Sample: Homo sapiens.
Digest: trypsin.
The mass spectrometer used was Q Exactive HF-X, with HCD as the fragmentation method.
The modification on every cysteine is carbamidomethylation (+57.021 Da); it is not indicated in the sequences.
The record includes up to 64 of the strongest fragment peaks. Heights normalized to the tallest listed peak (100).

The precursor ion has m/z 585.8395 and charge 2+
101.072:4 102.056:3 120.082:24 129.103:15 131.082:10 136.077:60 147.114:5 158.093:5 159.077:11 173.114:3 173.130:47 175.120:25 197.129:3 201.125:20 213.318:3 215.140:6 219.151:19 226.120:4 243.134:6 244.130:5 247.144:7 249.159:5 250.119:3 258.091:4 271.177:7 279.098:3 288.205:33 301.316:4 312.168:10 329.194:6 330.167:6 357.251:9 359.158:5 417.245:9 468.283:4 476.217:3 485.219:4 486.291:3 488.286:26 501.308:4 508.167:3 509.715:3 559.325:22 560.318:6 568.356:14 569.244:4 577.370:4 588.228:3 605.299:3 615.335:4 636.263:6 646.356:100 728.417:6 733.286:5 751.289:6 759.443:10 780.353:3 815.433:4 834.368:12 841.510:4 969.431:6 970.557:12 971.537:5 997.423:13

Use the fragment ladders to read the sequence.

For the precursor at m/z 585.8395 in charge state 2+, the neutral mass is 1169.664 Da.

Reading the y ions from the C-terminus, with water plus a proton (19.018) as the start:
y1 147.114: +128.096 = K
y3 357.251: +210.137 = a gap that fits L/I + P (order open)
y4 486.291: +129.040 = E
y5 615.335: +129.044 = E
y6 728.417: +113.082 = L/I
y7 841.510: +113.093 = L/I
y8 970.557: +129.047 = E
The gap from the last y ion to the whole peptide (MH+) is 200.11, which corresponds to a gap that fits L/I + S, or T + V (order open)

The b-ion series, read from the N-terminus, with a start of 1.007 (one proton):
b2 201.125: +200.118 = a gap that fits L/I + S, or T + V (order open)
b3 330.167: +129.042 = E

The steps fix (200.118 Da)ELLEE(210.137 Da)K, where a mass stands for residues that they leave open. Mass does not tell L from I, so L stands for either.

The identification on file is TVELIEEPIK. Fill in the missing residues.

200.118 = TV (calculated 200.116)
210.137 = PI (calculated 210.137)
Its calculated mass is 1169.654 Da, and the precursor gives 1169.664.

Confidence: 0.99
What each peak is:
102.056,Imm-E
129.103,y1-H2O+
147.114,y1+
173.130,a2+
201.125,b2+
330.167,b3+
357.251,y3+
468.283,y4-H2O+
486.291,y4+
615.335,y5+
728.417,y6+
841.510,y7+
970.557,y8+